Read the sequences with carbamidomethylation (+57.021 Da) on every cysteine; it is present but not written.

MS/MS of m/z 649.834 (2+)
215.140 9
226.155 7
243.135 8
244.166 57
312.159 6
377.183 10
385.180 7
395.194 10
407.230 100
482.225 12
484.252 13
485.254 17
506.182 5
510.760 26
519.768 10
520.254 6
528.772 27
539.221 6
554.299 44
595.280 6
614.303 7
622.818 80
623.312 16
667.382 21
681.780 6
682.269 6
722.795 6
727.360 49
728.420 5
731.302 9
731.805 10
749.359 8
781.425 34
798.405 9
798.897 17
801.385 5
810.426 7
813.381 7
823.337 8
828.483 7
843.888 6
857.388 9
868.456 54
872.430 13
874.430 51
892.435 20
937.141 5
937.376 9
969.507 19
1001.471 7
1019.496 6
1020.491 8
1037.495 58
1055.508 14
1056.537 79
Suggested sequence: EISTSNLFYPK
Assignment confidence: high, 99%
Molecular formula: C60H91N13O19; Bond coverage: 8 of 10; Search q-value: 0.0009; Protein: Merozoite surface protein MSA180 (PF3D7_1014100, Q8IJQ4); Protein positions: 1242-1252; Observed mass: 1297.653 Da
Ions assigned: 407.23 = y3; 1056.54 = y9; 1037.50 = b9-H2O; 244.17 = y2; 868.46 = y7; 874.43 = b8-H2O; 727.36 = b7-H2O; 554.30 = y4; 781.43 = y6; 528.77 = y9²⁺; 667.38 = y5; 892.44 = b8; 969.51 = y8; 485.25 = y8²⁺; 1055.51 = b9; 519.77 = y9-H2O²⁺; 215.14 = a2; 243.14 = b2; 226.16 = y2-H2O; 312.16 = b3-H2O; 520.25 = y9-NH3²⁺

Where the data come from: Origin (species): Plasmodium falciparum 3D7. The study examines how the malaria parasite egress protease SERA6 is activated at egress. Internally HA-tagged SERA6 (SERA6-mTAP) was immunoprecipitated from schizonts sampled over the course of egress. Coomassie-stained gel bands were analysed by peptide mapping to define the processed SERA6 species and co-purifying proteins. Conditions of this sample: material: schizonts (in human erythrocytes); extract: anti-HA immunoprecipitate, SDS-PAGE gel band; fraction: gel band I. Peptides were generated by digestion with trypsin. Recorded with CID fragmentation (instrument: Orbitrap Fusion Lumos).